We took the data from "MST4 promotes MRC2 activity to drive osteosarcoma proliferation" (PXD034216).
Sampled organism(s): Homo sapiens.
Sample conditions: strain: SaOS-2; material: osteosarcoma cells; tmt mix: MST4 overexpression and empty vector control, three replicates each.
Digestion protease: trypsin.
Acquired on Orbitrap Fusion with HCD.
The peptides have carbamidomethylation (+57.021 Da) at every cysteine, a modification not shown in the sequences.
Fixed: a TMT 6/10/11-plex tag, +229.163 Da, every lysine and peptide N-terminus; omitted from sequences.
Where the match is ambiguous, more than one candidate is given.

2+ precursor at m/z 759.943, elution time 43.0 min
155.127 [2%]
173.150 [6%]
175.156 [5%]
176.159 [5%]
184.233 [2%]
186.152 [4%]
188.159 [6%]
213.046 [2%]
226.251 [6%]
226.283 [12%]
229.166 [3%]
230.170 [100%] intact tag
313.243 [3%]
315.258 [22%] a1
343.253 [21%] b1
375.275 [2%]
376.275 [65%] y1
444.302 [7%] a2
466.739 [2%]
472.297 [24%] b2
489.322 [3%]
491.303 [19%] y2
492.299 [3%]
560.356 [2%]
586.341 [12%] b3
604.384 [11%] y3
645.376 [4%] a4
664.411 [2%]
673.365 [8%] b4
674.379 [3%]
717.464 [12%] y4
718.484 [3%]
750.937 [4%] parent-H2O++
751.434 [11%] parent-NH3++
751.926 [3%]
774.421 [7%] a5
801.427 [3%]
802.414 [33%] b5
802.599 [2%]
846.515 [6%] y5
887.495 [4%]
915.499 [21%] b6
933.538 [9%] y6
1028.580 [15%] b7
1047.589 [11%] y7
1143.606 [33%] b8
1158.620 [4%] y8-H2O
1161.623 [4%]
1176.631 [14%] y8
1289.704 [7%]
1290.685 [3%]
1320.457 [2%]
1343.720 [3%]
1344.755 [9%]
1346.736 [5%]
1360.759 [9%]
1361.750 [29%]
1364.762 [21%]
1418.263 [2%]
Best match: IENSELLDK
Confidence: very strong, 99%
Modifications: only the fixed ones | Bond coverage: 8 of 8 | From protein: Zinc finger CCCH-type antiviral protein 1 (ZC3HAV1, Q7Z2W4) | Position in protein: 762-770 | Species: Homo sapiens | Order not shown by the fragments: none